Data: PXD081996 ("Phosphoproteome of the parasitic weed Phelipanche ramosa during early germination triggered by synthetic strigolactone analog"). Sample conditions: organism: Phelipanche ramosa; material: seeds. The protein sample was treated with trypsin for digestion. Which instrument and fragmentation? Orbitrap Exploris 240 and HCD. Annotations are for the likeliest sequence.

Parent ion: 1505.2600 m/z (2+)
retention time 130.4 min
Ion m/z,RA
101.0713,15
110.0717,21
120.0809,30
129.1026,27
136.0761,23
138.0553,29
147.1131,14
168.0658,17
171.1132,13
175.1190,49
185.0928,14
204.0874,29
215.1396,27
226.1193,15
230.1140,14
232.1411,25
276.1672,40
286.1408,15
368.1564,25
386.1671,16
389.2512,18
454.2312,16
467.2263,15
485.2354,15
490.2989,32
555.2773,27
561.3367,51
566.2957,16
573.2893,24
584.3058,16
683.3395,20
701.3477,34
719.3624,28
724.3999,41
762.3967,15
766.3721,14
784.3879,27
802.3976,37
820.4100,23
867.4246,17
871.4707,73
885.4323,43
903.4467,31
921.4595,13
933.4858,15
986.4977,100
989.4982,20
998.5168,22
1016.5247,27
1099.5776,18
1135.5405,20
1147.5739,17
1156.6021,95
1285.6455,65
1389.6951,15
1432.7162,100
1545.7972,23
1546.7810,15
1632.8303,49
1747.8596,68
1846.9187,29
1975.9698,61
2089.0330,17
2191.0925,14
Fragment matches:
m/z 1432.7162: y12
m/z 986.4977: y8
m/z 1156.6021: y10
m/z 871.4707: y7
m/z 1747.8596: y15
m/z 1285.6455: y11
m/z 1975.9698: y17
m/z 561.3367: y5
m/z 1632.8303: y14
m/z 175.1190: y1
m/z 724.3999: y6
m/z 276.1672: y2
m/z 802.3976: b8-H2O
m/z 701.3477: b7-H2O
m/z 490.2989: y4
m/z 903.4467: b9-H2O
m/z 120.0809: immonium F
m/z 1846.9187: y16
m/z 719.3624: b7
m/z 215.1396: b2
m/z 1016.5247: b10-H2O
m/z 573.2893: b6-H2O
m/z 1545.7972: y13
m/z 136.0761: immonium Y
m/z 820.4100: b8
m/z 1099.5776: y9
m/z 389.2512: y3
m/z 286.1408: GID internal
m/z 101.0713: immonium Q
m/z 230.1140: TQ internal
m/z 921.4595: b9
m/z 171.1132: GI internal
Proposed sequence: TLSSTTQTTIEVDSLFEGIDFYATITR 0.99
Chemical formula: C133H209N31O48
Monoisotopic mass: 3008.4866 Da
Intensity explained: 67%
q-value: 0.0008